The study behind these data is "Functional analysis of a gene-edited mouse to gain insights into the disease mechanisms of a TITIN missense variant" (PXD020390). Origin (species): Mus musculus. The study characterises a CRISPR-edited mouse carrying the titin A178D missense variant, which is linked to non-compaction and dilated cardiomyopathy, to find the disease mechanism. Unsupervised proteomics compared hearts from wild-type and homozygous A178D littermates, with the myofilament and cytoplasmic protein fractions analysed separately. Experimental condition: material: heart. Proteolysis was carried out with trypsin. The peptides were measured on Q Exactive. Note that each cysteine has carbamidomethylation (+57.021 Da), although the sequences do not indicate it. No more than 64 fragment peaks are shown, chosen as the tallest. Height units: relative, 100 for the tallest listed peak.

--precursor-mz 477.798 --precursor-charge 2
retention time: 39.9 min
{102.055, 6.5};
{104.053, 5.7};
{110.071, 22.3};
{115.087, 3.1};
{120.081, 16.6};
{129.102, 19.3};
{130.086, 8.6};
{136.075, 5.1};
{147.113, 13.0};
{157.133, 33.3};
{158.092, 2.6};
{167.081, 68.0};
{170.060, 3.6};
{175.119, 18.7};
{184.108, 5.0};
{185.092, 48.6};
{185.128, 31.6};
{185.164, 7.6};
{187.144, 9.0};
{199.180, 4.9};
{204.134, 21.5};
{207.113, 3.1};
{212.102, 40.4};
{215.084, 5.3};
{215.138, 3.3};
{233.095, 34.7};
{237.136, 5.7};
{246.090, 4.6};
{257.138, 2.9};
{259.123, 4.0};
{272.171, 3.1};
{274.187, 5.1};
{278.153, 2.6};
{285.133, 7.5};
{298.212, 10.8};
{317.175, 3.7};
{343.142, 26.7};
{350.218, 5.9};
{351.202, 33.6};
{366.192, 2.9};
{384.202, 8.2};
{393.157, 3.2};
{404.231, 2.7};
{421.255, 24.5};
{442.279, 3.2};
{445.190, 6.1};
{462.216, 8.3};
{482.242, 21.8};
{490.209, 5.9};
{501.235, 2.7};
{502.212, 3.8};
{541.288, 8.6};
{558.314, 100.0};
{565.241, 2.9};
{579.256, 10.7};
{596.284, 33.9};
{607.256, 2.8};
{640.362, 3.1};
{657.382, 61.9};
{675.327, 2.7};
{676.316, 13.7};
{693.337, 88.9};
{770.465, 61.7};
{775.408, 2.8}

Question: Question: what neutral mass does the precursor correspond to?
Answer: Subtract 1.00728 from the m/z and multiply the result by 2: 953.581 Da.

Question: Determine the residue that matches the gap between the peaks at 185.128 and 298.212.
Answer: Peak-to-peak difference 113.084; matches leucine or isoleucine (L/I), residue mass 113.084.

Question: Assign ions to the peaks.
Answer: 110.071 (imm(H)), 120.081 (imm(F)), 157.133 (a2), 158.092 (y1-NH3), 175.119 (y1), 185.128 (b2), 274.187 (y2), 298.212 (b3), 350.218 (internal LVH), 384.202 (internal VHF), 404.231 (y3-NH3), 421.255 (y3), 442.279 (y7++), 541.288 (y4-NH3), 558.314 (y4), 657.382 (y5), 770.465 (y6)

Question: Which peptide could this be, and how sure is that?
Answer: {"ALLVHFVR": "99%"}